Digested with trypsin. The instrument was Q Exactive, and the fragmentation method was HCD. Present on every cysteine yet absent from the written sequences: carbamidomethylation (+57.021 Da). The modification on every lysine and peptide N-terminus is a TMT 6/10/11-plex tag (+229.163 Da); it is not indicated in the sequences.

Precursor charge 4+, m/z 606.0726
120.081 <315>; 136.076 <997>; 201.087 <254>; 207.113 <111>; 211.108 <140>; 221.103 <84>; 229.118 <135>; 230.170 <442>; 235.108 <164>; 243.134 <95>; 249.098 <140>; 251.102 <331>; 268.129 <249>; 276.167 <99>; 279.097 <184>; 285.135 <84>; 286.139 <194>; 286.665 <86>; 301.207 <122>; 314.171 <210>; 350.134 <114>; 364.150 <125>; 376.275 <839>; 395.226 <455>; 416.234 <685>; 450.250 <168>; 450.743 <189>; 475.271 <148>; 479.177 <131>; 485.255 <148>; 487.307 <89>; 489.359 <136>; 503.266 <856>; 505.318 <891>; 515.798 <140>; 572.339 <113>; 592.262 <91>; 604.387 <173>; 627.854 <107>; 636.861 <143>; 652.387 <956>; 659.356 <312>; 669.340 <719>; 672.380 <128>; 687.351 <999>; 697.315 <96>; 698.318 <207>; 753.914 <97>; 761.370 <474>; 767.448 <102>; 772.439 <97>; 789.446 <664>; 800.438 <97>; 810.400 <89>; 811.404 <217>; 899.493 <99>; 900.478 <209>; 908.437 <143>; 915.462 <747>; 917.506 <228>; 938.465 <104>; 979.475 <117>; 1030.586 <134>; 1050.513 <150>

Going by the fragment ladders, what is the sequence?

Neutral precursor mass: 2420.261 Da, from m/z 606.0726 at charge 4+.

y ladder as read from the C-terminus, with water plus a proton (19.018) as the base:
y1 376.275: +357.257 = K(+229.16)
y2 505.318: +129.043 = E
y3 652.387: +147.069 = F
y4 789.446: +137.059 = H
y5 917.506: +128.060 = Q
y6 1030.586: +113.080 = L/I
From the last y ion to the whole peptide (MH+): 1390.68 = a stretch of undetermined residues

b ladder, read from the N-terminal end, beginning with a proton (1.007):
b1 301.207: +300.200 = A with the terminal +229.16
b2 416.234: +115.027 = D
b3 503.266: +87.032 = S
b5 687.351: +184.085 = a gap, perhaps P + S
b6 800.438: +113.087 = L/I
b7 915.462: +115.024 = D

Between the cleavages of b 915.462 and y 1030.586, by the precursor mass: 476.23 = a stretch of undetermined residues

Reading, N- to C-terminus: ADS<gap 184.085>LD<gap 476.23>LQHFEK (unresolved stretches are given as masses). L stands for leucine or isoleucine, which have the same mass.

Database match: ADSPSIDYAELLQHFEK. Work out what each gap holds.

184.085: PS, 184.085 by calculation
476.23: YAEL, 476.227 by calculation
The peptide's calculated mass is 2420.263 Da.

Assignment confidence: near certain
Fragment annotation:
mz,ion
687.351,b5
136.076,imm Y
652.387,y3
505.318,y2
503.266,b3
376.275,y1
915.462,b7
416.234,b2
789.446,y4
395.226,y4(2+)
230.170,intact tag
251.102,int DY-CO
120.081,imm F
659.356,a5
201.087,int AE
917.506,y5
314.171,int AEL
900.478,y5-NH3
450.743,y5-NH3(2+)
279.097,int DY
450.250,y5-H2O(2+)
235.108,int YA
475.271,a3
485.255,b3-H2O
636.861,y8(2+)
515.798,y6(2+)
229.118,int ID
1030.586,y6
479.177,int DYAE
672.380,y9(2+)
364.150,int YAE
301.207,b1
350.134,int DYA
572.339,y7(2+)
207.113,int YA-CO
627.854,y8-H2O(2+)
899.493,y5-H2O
753.914,y10(2+)
800.438,b6
772.439,a6
243.134,int EL
487.307,y2-H2O
285.135,int HF